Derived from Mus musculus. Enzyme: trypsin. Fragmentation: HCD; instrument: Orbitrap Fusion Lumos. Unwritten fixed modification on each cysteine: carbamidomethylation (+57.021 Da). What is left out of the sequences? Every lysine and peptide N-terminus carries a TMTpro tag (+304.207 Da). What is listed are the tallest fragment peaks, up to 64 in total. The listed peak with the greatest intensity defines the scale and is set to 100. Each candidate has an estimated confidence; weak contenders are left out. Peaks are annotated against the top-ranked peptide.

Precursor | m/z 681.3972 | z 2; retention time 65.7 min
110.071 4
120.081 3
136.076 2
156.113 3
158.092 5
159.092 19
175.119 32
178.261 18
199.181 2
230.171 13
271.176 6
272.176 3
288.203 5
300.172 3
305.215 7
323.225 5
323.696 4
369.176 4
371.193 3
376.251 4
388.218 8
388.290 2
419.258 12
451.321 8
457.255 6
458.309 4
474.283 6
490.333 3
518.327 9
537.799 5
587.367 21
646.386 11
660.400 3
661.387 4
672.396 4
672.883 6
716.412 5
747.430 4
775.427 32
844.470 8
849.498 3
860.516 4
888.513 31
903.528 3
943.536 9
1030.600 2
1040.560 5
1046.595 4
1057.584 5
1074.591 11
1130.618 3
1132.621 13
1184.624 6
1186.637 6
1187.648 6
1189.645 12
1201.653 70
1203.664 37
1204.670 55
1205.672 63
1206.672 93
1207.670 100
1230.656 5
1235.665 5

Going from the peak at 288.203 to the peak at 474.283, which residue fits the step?
The interval measures 186.080 and matches tryptophan (W), residue mass 186.079.

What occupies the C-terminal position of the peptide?
Arginine, i.e. R.

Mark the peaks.
175.119 -> y1 +R | 288.203 -> y2 +L | 474.283 -> y3 +W | 587.367 -> y4 +L | 716.412 -> y5 +E | 844.470 -> y6 +Q | 943.536 -> y7 +V | 419.258 -> b1 +N | 518.327 -> b2 +V | 646.386 -> b3 +Q | 775.427 -> b4 +E | 888.513 -> b5 +L | 1074.591 -> b6 +W | 158.092 -> y1-NH3 | 271.176 -> y2-NH3 | 457.255 -> y3-NH3 | 490.333 -> a2 | 747.430 -> a4 | 860.516 -> a5 | 1046.595 -> a6 | 672.396 -> p-H2O++ | 672.883 -> p-NH3++ | 371.193 -> internal QEL | 159.092 -> Imm-W | 305.215 -> tag ion

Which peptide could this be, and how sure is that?
#1 NVQELWLR (0.99)

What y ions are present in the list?
y1, y2, y3, y4, y5, y6 and y7.

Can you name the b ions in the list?
b1, b2, b3, b4, b5 and b6.

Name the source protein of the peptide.
Enoyl-CoA delta isomerase 1, mitochondrial (Eci1, P42125), residues 114 to 121.